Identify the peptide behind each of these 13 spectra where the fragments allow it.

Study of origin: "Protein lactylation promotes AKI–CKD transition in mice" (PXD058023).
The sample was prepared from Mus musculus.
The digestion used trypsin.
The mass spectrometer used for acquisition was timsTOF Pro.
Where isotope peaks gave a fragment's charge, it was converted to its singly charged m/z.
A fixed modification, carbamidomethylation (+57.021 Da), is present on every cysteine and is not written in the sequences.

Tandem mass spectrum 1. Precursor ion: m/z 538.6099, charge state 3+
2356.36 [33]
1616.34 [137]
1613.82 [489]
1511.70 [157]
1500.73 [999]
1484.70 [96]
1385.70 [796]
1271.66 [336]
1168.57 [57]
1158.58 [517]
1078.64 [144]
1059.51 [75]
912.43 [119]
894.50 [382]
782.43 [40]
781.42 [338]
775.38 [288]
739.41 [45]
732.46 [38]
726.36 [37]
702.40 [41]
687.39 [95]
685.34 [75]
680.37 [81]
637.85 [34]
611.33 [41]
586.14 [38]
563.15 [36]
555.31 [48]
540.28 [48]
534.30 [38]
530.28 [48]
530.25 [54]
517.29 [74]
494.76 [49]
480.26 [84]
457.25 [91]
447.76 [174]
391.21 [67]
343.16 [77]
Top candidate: LDNIVFHPK[hydroxyisobutyryl]ECR (highly likely)
Annotated peaks:
343.16  b3
530.25  y7++
555.31  b5
775.38  y5
912.43  y6
1059.51  y7
1158.58  y8
1271.66  y9
1385.70  y10
1500.73  y11
1613.82  precursor

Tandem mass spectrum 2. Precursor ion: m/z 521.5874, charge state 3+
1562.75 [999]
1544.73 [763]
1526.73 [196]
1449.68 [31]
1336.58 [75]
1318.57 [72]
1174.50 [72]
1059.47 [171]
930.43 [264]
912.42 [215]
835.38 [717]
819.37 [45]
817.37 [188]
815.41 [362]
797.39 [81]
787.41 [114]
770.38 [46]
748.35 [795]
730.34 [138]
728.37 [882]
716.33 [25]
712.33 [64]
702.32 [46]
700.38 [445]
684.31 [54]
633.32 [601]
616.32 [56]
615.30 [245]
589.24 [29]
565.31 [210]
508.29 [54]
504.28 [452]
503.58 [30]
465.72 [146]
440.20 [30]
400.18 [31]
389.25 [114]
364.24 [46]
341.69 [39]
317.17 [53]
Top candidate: IIHGSGYSDEDK[hydroxyisobutyryl]R (highly likely)
Annotated peaks:
317.17  y4++
364.24  b3
389.25  y2
465.72  b9++
504.28  y3
508.29  b5
565.31  b6
615.30  y4-H2O
633.32  y4
700.38  a7
716.33  y12-H2O++
728.37  b7
730.34  y5-H2O
748.35  y5
787.41  a8
797.39  b8-H2O
815.41  b8
817.37  y6-H2O
835.38  y6
912.42  b9-H2O
930.43  b9
1059.47  b10
1174.50  b11
1318.57  y11-H2O
1336.58  y11
1449.68  y12
1562.75  precursor

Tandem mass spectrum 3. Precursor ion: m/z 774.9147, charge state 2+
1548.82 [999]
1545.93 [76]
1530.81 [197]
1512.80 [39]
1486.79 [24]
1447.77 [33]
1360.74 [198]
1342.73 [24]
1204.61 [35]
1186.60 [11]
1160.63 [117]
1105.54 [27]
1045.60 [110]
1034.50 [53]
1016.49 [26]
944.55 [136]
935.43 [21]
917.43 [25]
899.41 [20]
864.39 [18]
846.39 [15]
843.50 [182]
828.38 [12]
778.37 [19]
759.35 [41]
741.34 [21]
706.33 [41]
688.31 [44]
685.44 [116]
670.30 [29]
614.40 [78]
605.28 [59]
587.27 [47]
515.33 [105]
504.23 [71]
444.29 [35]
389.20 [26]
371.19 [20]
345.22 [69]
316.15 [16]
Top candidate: TSK[Lactyl]DTTASAVAVGLR (more likely than not)
Annotated peaks:
316.15  internal K[Lactyl]D
345.22  y3
371.19  b3-H2O
389.20  b3
444.29  y4
504.23  b4
515.33  y5
587.27  b5-H2O
605.28  b5
614.40  y6
685.44  y7
688.31  b6-H2O
706.33  b6
759.35  b7-H2O
843.50  y9
846.39  b8-H2O
864.39  b8
917.43  b9-H2O
935.43  b9
944.55  y10
1016.49  b10-H2O
1034.50  b10
1045.60  y11
1105.54  b11
1160.63  y12
1186.60  b12-H2O
1204.61  b12
1342.73  y13-H2O
1360.74  y13
1447.77  y14
1548.82  precursor

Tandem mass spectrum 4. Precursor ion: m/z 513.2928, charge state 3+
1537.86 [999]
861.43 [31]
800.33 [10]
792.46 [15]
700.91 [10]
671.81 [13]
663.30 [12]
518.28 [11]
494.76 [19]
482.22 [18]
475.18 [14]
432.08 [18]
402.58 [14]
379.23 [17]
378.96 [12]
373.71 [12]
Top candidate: HLIVK[hydroxyisobutyryl]DDENIKK (less likely)
Annotated peaks:
373.71  y6++
700.91  y11++
792.46  b6
861.43  y7
1537.86  precursor

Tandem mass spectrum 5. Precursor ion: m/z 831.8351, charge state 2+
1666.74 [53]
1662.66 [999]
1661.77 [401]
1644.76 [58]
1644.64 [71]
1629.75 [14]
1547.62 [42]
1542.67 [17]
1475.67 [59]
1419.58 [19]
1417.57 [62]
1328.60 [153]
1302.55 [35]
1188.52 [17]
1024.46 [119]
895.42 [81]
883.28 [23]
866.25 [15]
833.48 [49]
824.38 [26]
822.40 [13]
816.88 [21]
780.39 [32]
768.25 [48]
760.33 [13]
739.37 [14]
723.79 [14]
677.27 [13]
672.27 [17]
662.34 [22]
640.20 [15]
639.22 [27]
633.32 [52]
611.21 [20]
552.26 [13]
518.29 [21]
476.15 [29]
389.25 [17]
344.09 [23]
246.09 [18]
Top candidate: NMDDYEDFDEK[hydroxyisobutyryl]R (highly likely)
Annotated peaks:
246.09  b2
344.09  b3-NH3
389.25  y2
476.15  b4
518.29  y3
611.21  a5
633.32  y4
639.22  b5
768.25  b6
780.39  y5
866.25  b7-NH3
883.28  b7
895.42  y6
1024.46  y7
1302.55  y9
1417.57  y10
1662.66  precursor

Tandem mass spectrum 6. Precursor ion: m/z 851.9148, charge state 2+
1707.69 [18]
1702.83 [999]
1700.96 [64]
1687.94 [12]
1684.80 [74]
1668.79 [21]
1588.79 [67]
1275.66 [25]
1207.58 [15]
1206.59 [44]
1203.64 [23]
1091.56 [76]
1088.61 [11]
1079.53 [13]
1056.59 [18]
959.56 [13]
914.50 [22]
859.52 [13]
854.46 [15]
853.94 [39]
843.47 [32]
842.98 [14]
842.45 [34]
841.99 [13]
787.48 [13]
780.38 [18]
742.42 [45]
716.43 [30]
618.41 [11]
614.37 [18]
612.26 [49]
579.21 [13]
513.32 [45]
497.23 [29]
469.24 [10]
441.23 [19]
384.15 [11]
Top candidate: NPDGIDPK[hydroxyisobutyryl]ELEDFK (less likely); or NPDGIDPKELEDFK[hydroxyisobutyryl] (less likely)
Annotated peaks for the leading candidate:
384.15  b4
469.24  a5
497.23  b5
612.26  b6
780.38  y6
1091.56  y8
1206.59  y9
1588.79  y13
1702.83  precursor

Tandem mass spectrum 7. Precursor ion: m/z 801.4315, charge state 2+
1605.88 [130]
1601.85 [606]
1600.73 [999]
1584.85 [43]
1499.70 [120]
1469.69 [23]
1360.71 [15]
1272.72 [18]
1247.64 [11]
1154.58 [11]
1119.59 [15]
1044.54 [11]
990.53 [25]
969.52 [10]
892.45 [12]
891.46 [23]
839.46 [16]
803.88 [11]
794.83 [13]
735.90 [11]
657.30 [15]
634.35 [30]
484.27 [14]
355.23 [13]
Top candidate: IQLEQVQEWK[hydroxyisobutyryl]SK (less likely); or IQLEQVQEWKSK[hydroxyisobutyryl] (less likely)
Annotated peaks for the leading candidate:
355.23  b3
484.27  b4
634.35  y4
839.46  b7
891.46  y6
990.53  y7
1154.58  b9
1247.64  y9
1360.71  y10
1601.85  precursor

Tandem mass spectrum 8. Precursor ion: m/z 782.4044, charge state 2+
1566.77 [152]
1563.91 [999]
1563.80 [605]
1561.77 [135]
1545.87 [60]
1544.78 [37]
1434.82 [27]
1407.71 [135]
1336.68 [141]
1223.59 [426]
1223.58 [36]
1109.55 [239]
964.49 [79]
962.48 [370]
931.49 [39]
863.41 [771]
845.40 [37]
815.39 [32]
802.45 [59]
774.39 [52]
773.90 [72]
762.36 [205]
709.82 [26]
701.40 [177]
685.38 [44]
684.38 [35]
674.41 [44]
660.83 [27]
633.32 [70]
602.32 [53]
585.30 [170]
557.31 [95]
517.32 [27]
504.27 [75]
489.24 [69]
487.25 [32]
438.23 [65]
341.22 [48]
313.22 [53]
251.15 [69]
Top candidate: GVAINFVTEEDK[hydroxyisobutyryl]R (highly likely)
Annotated peaks:
313.22  a4
341.22  b4
438.23  b5-NH3
487.25  y3-NH3
504.27  y3
585.30  b6-NH3
602.32  b6
633.32  y4
684.38  b7-NH3
701.40  b7
762.36  y5
773.90  precursor-NH3++
802.45  b8
845.40  y6-H2O
863.41  y6
931.49  b9
962.48  y7
1109.55  y8
1223.59  y9
1336.68  y10
1407.71  y11
1563.80  precursor

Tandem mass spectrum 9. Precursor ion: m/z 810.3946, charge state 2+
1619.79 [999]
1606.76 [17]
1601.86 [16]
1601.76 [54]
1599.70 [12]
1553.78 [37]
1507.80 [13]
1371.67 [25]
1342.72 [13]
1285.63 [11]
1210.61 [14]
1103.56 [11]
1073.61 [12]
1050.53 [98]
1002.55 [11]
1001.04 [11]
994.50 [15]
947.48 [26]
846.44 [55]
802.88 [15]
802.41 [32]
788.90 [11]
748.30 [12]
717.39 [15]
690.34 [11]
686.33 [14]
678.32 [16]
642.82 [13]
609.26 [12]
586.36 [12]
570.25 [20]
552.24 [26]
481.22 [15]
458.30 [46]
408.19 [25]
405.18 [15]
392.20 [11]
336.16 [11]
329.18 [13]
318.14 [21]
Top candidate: TFSYAGFEMQPK[hydroxyisobutyryl]K (highly likely)
Annotated peaks:
318.14  b3-H2O
336.16  b3
405.18  internal AGFE
458.30  y3
552.24  b5-H2O
570.25  b5
586.36  y4
609.26  b6-H2O
642.82  y10++
686.33  y11++
717.39  y5
846.44  y6
1050.53  y8
1103.56  y9-H2O
1371.67  y11

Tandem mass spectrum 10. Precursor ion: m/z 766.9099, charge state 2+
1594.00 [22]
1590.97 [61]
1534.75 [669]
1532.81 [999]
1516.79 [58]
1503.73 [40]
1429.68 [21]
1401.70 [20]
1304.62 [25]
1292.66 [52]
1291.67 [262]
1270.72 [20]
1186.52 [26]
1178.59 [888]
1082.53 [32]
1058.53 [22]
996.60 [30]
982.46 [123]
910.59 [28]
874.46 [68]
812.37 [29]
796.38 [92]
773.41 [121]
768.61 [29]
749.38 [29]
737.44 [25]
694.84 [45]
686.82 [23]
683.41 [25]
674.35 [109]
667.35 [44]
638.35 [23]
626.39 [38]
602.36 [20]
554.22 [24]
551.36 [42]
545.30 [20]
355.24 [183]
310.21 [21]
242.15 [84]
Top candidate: LQLPVWEYK[hydroxyisobutyryl]DR (highly likely)
Annotated peaks:
242.15  b2
310.21  internal LPV
355.24  b3
551.36  b5
667.35  y4
737.44  b6
796.38  y5
982.46  y6
1178.59  y8
1291.67  y9
1532.81  precursor

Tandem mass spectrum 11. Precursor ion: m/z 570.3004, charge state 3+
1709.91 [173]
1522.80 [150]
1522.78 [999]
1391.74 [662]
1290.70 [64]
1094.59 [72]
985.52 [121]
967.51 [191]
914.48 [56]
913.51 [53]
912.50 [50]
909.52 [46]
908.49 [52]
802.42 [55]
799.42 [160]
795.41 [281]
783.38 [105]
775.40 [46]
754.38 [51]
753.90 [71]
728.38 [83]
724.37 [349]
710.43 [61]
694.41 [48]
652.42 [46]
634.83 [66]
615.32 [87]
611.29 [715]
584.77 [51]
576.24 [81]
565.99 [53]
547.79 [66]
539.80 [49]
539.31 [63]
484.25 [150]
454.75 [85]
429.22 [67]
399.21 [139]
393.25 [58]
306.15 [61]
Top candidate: unidentified

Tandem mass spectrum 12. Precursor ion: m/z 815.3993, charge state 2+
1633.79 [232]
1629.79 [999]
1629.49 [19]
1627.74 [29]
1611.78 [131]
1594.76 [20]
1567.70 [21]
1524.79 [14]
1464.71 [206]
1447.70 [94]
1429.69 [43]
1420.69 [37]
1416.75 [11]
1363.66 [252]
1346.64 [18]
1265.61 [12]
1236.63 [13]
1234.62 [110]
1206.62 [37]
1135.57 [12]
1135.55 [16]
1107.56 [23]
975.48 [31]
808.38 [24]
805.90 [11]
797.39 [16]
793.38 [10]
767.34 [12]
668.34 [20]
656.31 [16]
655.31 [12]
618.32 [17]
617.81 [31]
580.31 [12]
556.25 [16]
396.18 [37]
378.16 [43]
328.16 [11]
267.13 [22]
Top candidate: AQQNNVEHK[hydroxyisobutyryl]VETF (highly likely)
Annotated peaks:
267.13  y2
328.16  b3
378.16  y3-H2O
396.18  y3
556.25  b5
580.31  internal VEHK[hydroxyisobutyryl]
617.81  b10++
655.31  b6
767.34  b7-NH3
975.48  y7
1135.55  b9
1206.62  a10
1234.62  b10
1346.64  b11-NH3
1363.66  b11
1464.71  b12
1629.79  precursor

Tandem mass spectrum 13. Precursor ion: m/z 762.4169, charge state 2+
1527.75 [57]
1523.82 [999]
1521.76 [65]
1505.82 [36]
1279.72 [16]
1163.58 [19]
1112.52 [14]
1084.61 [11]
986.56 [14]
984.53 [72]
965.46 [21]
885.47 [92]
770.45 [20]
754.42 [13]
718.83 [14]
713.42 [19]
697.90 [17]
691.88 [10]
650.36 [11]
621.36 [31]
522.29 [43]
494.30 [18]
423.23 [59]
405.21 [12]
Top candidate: KAVLFCLSEDKK[hydroxyisobutyryl] (less likely); or KAVLFCLSEDK[hydroxyisobutyryl]K (less likely)
Annotated peaks for the leading candidate:
965.46  y7
1112.52  y8
1163.58  b10
1523.82  precursor